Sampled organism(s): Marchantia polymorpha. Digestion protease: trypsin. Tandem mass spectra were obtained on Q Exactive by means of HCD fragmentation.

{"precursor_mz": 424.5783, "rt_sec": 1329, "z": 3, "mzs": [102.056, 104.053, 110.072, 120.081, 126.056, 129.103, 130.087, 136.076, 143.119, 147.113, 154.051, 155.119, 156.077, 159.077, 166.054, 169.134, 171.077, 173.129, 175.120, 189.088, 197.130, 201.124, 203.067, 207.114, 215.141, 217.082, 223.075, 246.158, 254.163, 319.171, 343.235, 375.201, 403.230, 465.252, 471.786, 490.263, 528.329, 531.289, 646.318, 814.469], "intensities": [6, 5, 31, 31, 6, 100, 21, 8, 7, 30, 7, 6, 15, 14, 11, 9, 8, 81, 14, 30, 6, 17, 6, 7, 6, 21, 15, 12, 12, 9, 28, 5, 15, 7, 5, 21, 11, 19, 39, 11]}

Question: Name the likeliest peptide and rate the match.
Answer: SELKKEVDPVK - 0.99

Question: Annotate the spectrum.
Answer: 102.056 (imm E), 129.103 (y1-H2O), 130.087 (y1-NH3), 147.113 (y1), 189.088 (a2), 217.082 (b2), 343.235 (y3), 465.252 (b8++), 471.786 (y8++), 528.329 (y9++), 814.469 (b7)

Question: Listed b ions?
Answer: b2, b7 and b8.

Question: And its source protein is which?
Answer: CCHC-type domain-containing protein (Mp_1g02250, A0AAF6AKN3), residues 95 to 105 (other genes whose proteins hold it: 1).

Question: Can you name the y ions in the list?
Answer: y1, y3, y8 and y9.